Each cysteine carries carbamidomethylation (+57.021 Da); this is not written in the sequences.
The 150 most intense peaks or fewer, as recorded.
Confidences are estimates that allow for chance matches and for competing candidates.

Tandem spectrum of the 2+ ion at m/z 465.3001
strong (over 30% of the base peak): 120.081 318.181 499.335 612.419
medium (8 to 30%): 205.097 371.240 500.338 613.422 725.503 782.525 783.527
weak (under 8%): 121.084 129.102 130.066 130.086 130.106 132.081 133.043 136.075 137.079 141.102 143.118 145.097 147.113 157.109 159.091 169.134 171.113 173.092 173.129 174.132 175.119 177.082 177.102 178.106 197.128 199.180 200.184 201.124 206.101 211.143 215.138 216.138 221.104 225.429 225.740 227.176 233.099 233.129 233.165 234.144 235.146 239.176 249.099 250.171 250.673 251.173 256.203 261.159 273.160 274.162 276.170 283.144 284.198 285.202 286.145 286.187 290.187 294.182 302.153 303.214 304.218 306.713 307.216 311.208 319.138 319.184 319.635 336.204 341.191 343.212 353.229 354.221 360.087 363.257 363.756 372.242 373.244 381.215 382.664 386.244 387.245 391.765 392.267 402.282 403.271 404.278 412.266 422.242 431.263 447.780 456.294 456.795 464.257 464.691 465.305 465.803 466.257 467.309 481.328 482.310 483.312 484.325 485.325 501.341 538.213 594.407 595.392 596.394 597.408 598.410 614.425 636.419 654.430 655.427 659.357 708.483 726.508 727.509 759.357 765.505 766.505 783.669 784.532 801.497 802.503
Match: FGLPLVKR
Confidence: more likely than not, 65%
Not ruled out: FLGLPVKR (less likely, 10%)
Observed mass: 928.586 Da
Ion assignments (best match): 175.119 = y1; 303.214 = y2; 402.282 = y3; 612.419 = y5; 306.713 = y5 2+; 725.503 = y6; 363.257 = y6 2+; 782.525 = y7; 391.765 = y7 2+; 205.097 = b2; 318.181 = b3; 157.109 = y1-H2O; 285.202 = y2-H2O; 286.187 = y2-NH3; 595.392 = y5-NH3; 708.483 = y6-NH3; 765.505 = y7-NH3; 177.102 = a2; 290.187 = a3; 456.294 = precursor-H2O 2+; 143.118 = int GL-CO; 171.113 = int GL; 211.143 = int LP; 120.081 = F immonium; 121.084 = F immonium iso1; 178.106 = a2 iso1; 206.101 = b2 iso1; 304.218 = y2 iso1; 307.216 = y5 2+ iso1; 319.184 = b3 iso1; 363.756 = y6 2+ iso1; 392.267 = y7 2+ iso1; 456.795 = precursor-H2O 2+ iso1; 596.394 = y5-NH3 iso1; 613.422 = y5 iso1; 614.425 = y5 iso2; 726.508 = y6 iso1; 727.509 = y6 iso2; 766.505 = y7-NH3 iso1; 783.527 = y7 iso1; 784.532 = y7 iso2

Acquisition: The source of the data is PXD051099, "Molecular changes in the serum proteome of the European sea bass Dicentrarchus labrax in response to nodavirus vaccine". The sample was obtained from Dicentrarchus labrax. The study characterises the serum proteome of European sea bass by shotgun proteomics and compares serum from fish vaccinated against red-spotted grouper nervous necrosis nodavirus (RGNNV) with serum from unvaccinated fish. Recorded for this sample: material: blood serum. enzyme=trypsin. Instrument of acquisition: Orbitrap Exploris 480.